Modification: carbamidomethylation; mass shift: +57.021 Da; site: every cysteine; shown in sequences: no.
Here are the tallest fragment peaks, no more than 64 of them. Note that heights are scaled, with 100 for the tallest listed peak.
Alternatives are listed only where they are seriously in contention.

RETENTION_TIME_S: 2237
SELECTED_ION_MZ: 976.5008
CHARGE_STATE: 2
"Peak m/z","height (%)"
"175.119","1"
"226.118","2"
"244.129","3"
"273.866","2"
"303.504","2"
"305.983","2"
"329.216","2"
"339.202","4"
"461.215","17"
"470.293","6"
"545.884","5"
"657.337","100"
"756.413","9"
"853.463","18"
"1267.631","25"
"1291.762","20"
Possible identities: {"AATLLSQAGGDNPVPVGPCK": "probable"}
Modifications: only the fixed ones
Monoisotopic mass: 1950.9833 Da
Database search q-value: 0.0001
Source protein: RRM domain-containing protein (CHLRE_04g213905v5, A0A2K3DTX1)
Species: Chlamydomonas reinhardtii
Observed mass: 1950.987 Da
Stretches of unproven order: A1-T3, S6-Q7, G9-N12, P13-V14, P15-V16, G17-K20
Fragment ions:
461.215	y_4
657.337	y_6
853.463	y_8
1267.631	y_13
244.129	b_3
470.293	b_5
756.413	b_8
226.118	b_3-H2O
339.202	b_4-H2O

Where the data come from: The sample comes from Chlamydomonas reinhardtii. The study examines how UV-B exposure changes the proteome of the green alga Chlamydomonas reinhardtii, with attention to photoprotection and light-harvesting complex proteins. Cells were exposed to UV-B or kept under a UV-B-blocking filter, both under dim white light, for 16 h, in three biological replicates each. Sample conditions: material: cells, membrane-enriched pellet; treatment: UV-B; time: 16 h; medium: High Salt Medium. The protease used was trypsin. Source instrument: Q Exactive HF.